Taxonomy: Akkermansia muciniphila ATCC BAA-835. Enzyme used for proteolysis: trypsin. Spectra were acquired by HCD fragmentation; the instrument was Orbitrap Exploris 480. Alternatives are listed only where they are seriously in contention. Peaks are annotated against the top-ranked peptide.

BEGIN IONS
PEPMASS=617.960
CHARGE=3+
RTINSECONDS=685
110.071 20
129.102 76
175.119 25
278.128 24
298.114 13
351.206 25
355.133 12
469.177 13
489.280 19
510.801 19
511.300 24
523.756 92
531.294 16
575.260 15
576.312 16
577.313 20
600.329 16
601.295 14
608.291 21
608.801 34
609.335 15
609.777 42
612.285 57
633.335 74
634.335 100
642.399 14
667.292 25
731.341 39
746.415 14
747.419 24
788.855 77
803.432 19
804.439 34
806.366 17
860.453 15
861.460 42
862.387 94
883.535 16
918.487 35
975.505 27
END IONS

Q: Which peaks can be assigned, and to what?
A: 862.387 [y15^2+] | 523.756 [y9^2+] | 788.855 [y14^2+] | 612.285 [precursor-17^3+] | 609.777 [y11^2+] | 731.341 [y13^2+] | 667.292 [y12^2+] | 175.119 [y1] | 278.128 [y2] | 806.366 [b7] | 575.260 [y15^3+] | 601.295 [b11-18^2+]

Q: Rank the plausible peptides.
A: KFDKDGDGRLSPEECR
ID confidence: secure, 99%